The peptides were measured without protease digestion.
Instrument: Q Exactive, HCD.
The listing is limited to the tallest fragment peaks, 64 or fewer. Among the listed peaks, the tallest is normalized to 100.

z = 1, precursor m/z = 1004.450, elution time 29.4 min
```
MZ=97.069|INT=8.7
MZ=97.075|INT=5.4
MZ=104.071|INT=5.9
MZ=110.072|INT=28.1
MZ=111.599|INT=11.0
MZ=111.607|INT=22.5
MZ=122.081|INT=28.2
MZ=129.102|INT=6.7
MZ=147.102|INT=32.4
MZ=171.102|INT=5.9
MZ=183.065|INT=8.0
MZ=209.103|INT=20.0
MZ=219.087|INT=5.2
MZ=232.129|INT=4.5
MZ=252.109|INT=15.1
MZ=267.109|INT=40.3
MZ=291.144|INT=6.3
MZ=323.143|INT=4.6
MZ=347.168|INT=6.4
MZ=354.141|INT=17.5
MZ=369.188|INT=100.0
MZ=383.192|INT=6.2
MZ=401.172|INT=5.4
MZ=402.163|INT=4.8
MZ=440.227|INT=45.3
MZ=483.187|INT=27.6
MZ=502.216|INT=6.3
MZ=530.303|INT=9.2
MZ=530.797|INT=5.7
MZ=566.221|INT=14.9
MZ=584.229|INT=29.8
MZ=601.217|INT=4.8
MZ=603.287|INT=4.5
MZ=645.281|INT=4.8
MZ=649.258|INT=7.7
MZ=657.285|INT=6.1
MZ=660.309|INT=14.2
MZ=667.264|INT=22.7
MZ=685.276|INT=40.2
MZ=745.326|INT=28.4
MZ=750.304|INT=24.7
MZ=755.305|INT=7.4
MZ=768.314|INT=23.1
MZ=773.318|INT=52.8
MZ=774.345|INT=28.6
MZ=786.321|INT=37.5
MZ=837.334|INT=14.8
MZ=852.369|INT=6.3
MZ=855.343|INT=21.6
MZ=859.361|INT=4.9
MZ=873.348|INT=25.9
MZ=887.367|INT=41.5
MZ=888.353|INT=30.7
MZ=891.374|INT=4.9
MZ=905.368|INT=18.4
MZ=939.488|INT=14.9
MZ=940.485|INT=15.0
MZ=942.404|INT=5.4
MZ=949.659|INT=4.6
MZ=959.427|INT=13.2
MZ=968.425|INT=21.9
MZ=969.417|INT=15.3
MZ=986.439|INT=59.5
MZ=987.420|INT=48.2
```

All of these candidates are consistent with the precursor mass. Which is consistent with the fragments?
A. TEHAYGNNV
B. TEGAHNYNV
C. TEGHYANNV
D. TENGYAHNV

TENGYAHNV, labeled D. b and y ion matches: 4 for A, 4 for B, 4 for C and 9 for D.

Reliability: 90%
Fragment ions: 110.072 immonium H | 232.129 y2 | 369.188 y3 | 402.163 b4 | 440.227 y4 | 603.287 y5 | 660.309 y6 | 745.326 a7 | 755.305 b7-H2O | 773.318 b7 | 774.345 y7 | 887.367 b8 | 986.439 parent-H2O | 987.420 parent-NH3
Another precursor seems to contribute: HESETTTSL, charge 1, m/z 1004.45; its peaks: 267.109 b2 | 354.141 b3 | 483.187 b4 | 584.229 b5 | 685.276 b6 | 786.321 b7